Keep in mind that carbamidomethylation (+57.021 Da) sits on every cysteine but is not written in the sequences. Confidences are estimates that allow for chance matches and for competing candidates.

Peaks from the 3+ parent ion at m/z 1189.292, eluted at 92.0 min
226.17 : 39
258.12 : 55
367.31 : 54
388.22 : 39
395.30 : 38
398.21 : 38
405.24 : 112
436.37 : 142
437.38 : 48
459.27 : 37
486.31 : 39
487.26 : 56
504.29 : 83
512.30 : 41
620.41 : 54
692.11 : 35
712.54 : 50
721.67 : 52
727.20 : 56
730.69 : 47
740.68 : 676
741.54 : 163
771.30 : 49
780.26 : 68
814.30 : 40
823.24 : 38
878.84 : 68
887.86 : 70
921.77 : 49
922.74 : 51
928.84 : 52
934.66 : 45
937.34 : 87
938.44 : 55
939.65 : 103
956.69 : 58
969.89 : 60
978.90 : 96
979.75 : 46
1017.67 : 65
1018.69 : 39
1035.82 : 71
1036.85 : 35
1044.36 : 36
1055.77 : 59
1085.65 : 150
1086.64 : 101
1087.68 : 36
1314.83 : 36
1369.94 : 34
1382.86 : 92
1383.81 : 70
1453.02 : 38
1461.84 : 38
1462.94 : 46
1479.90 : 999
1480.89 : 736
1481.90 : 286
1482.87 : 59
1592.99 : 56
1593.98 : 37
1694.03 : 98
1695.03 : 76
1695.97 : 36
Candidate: QEFVPKPLPPPTQVSQVTLPPSLPFEAESSYR
Reliability: near certain, 99%
Mods: none
Elemental formula: C165H253N39O49
Calculated monoisotopic mass: 3564.8504 Da
Intensity explained: 64%
Bond coverage: 12 of 31
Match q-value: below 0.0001
Organism: Toxoplasma gondii
Observed mass: 3564.854 Da
Identified fragments:
226.17 : 39 unknown
258.12 : 55 b2
367.31 : 54 unknown
388.22 : 39 b3-NH3
395.30 : 38 unknown
398.21 : 38 unknown
405.24 : 112 b3
436.37 : 142 unknown
437.38 : 48 unknown
459.27 : 37 unknown
486.31 : 39 unknown
487.26 : 56 b4-NH3
504.29 : 83 b4
512.30 : 41 y4
620.41 : 54 unknown
692.11 : 35 y12++
712.54 : 50 unknown
721.67 : 52 unknown
727.20 : 56 unknown
730.69 : 47 b13++
740.68 : 676 y13++
741.54 : 163 unknown
771.30 : 49 unknown
780.26 : 68 b14++
814.30 : 40 unknown
823.24 : 38 unknown
878.84 : 68 unknown
887.86 : 70 unknown
921.77 : 49 unknown
922.74 : 51 b8-NH3
928.84 : 52 unknown
934.66 : 45 unknown
937.34 : 87 b17++
938.44 : 55 unknown
939.65 : 103 b8
956.69 : 58 unknown
969.89 : 60 unknown
978.90 : 96 b18-H2O++
979.75 : 46 unknown
1017.67 : 65 unknown
1018.69 : 39 unknown
1035.82 : 71 unknown
1036.85 : 35 unknown
1044.36 : 36 b19++
1055.77 : 59 unknown
1085.65 : 150 y9
1086.64 : 101 y9 iso1
1087.68 : 36 unknown
1314.83 : 36 unknown
1369.94 : 34 unknown
1382.86 : 92 y12
1383.81 : 70 y12 iso1
1453.02 : 38 unknown
1461.84 : 38 y13-H2O
1462.94 : 46 unknown
1479.90 : 999 y13
1480.89 : 736 y13 iso1
1481.90 : 286 unknown
1482.87 : 59 unknown
1592.99 : 56 y14
1593.98 : 37 y14 iso1
1694.03 : 98 y15
1695.03 : 76 y15 iso1
1695.97 : 36 unknown

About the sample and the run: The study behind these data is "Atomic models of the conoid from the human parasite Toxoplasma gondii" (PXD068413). This one is from Toxoplasma gondii. Proteins were digested with trypsin. Acquisition instrument: Orbitrap Eclipse. Low-resolution MS/MS; allow 0.5 m/z on fragment masses.